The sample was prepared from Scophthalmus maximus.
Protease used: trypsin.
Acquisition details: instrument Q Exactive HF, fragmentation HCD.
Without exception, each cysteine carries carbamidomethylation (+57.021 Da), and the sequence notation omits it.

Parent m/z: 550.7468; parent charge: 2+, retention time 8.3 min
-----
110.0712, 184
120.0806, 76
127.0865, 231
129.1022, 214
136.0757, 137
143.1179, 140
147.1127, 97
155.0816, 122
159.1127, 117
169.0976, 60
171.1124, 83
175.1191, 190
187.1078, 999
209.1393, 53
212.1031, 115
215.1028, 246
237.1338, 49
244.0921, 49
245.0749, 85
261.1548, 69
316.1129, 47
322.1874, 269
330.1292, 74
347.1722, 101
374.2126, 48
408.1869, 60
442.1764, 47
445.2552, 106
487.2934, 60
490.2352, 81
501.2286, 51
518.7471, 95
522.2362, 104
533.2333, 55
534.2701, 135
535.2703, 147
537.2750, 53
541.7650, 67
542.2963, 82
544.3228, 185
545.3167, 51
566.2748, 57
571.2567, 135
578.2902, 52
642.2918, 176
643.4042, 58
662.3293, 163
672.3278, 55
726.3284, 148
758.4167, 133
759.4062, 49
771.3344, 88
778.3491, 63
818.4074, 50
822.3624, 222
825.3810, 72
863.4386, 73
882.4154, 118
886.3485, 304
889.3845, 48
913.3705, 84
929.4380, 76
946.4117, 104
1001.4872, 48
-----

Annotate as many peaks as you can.
175.1191	y1 +R
726.3284	y6
889.3845	y7 +Y
946.4117	y8 +G
522.2362	y9++ +P
155.0816	b2 +GP
212.1031	b3 +G
662.3293	y6-CH4SO
882.4154	y8-CH4SO
490.2352	y9-CH4SO++
127.0865	a2
518.7471	prec-CH4SO++
136.0757	immonium Y

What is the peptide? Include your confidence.
GPGYGM[Oxidation]M[Oxidation]SIR
Conf.: very strong
Probably mixed in: DVDEAYM[Oxidation]NK [z=2] - y1 147.1127, b2 215.1028, y2 261.1548, b3 330.1292, y4 571.2567, y5 642.2918, y6 771.3344